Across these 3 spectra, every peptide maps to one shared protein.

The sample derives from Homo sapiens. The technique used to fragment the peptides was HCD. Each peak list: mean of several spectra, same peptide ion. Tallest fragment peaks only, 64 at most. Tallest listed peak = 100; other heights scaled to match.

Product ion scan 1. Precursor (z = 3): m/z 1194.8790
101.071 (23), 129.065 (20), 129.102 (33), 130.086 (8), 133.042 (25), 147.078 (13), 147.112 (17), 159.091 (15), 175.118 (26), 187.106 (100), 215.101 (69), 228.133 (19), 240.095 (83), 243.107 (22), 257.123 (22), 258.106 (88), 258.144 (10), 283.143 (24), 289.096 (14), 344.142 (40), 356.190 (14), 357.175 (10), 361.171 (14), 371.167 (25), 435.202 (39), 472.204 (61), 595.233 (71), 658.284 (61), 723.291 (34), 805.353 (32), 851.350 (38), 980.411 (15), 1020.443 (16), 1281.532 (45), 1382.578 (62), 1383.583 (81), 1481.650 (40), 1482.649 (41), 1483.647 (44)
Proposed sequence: DVEQWFNTQIEELNQQVVTSSQQQQC[Carbamidomethyl]C[Carbamidomethyl]QK 99%
Matched peaks:
  187.11 a2
  258.11 internal EQ
  240.10 internal EQ-H2O
  1383.58 y11 M+1
  595.23 y4
  215.10 b2
  1382.58 y11
  472.20 b4
  658.28 b5
  1281.53 y10
  1483.65 y12 M+2
  1482.65 y12 M+1
  344.14 b3
  1481.65 y12
  435.20 y3
  851.35 y6
  723.29 y5
  129.10 y1-H2O
  805.35 b6
  371.17 internal NQQ
  133.04 Imm-C(cam)
  101.07 Imm-Q
  243.11 internal NQ
  257.12 internal QQ
  228.13 internal LN
  147.11 y1
  1020.44 b8
  159.09 Imm-W
  356.19 internal LNQ
  289.10 internal QC[Carbamidomethyl]
  258.14 y2-NH3
  357.18 internal VEQ
  130.09 y1-NH3

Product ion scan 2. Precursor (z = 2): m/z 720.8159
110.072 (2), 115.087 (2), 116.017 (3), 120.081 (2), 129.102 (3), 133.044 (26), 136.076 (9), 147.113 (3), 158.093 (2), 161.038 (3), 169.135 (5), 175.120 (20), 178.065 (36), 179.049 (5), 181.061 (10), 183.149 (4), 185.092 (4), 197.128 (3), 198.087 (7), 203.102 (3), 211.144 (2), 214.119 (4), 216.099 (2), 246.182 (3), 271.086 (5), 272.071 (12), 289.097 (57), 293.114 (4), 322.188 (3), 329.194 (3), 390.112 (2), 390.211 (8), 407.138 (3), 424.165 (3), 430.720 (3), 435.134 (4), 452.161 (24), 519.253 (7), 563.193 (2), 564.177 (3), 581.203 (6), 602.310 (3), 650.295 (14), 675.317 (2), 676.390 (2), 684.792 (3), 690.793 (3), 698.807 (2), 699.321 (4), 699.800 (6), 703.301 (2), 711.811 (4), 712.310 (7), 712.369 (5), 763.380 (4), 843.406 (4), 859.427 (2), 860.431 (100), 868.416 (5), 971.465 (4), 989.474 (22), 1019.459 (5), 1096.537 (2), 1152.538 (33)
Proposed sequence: C[Carbamidomethyl]QYEPIMETNR 99%
Matched peaks:
  860.43 y7
  289.10 b2
  1152.54 y9
  133.04 a1
  452.16 b3
  989.47 y8
  175.12 y1
  650.30 y5
  272.07 b2-NH3
  136.08 Imm-Y
  390.21 y3
  198.09 internal TN-H2O
  519.25 y4
  712.31 prec-NH3(2+)
  581.20 b4
  271.09 b2-H2O
  763.38 y6
  183.15 internal PI-CO
  843.41 y7-NH3
  293.11 internal YE
  711.81 prec-H2O(2+)
  435.13 b3-NH3
  971.47 y8-H2O
  430.72 y7(2+)
  424.17 a3
  564.18 b4-NH3
  563.19 b4-H2O
  211.14 internal PI
  158.09 y1-NH3
  216.10 internal TN

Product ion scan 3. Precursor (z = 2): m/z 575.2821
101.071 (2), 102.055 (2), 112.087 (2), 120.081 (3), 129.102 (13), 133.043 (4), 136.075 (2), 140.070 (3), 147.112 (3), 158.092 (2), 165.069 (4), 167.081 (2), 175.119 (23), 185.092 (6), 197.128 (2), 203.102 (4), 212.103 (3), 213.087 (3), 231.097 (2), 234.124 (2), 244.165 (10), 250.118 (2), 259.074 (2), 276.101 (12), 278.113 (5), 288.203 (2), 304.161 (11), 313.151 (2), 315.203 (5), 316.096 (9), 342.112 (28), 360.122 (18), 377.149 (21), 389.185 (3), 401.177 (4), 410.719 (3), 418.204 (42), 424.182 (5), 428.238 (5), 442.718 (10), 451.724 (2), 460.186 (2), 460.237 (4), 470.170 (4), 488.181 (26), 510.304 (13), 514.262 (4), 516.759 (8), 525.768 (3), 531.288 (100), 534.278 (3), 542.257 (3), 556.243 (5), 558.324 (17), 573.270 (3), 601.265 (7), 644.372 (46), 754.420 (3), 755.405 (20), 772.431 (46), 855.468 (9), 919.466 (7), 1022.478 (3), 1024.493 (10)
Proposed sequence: ETM[Oxidation]QILNER 99%
Matched peaks:
  531.29 y4
  772.43 y6
  644.37 y5
  418.20 y3
  488.18 b4-H2O
  175.12 y1
  377.15 internal TM[Oxidation]Q
  755.41 y6-NH3
  360.12 b3-H2O
  276.10 internal M[Oxidation]Q
  304.16 y2
  855.47 y7-CH4SO
  919.47 y7
  601.27 b5-H2O
  428.24 y7-CH4SO(2+)
  401.18 y3-NH3
  203.10 a2
  460.24 y7(2+)
  514.26 y4-NH3
  213.09 b2-H2O
  389.19 internal M[Oxidation]QI
  754.42 y6-H2O
  101.07 Imm-Q
  451.72 y7-NH3(2+)
  231.10 b2
  158.09 y1-NH3
  102.06 a1
  112.09 Imm-R-NH3

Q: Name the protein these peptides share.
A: Keratin, type I cytoskeletal 39 (KRT39, Q6A163).

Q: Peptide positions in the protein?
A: ETMQILNER (98-106), CQYEPIMETNR (270-280), DVEQWFNTQIEELNQQVVTSSQQQQCCQK (282-310).

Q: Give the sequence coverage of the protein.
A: 49 of 491 amino acid residues (10%).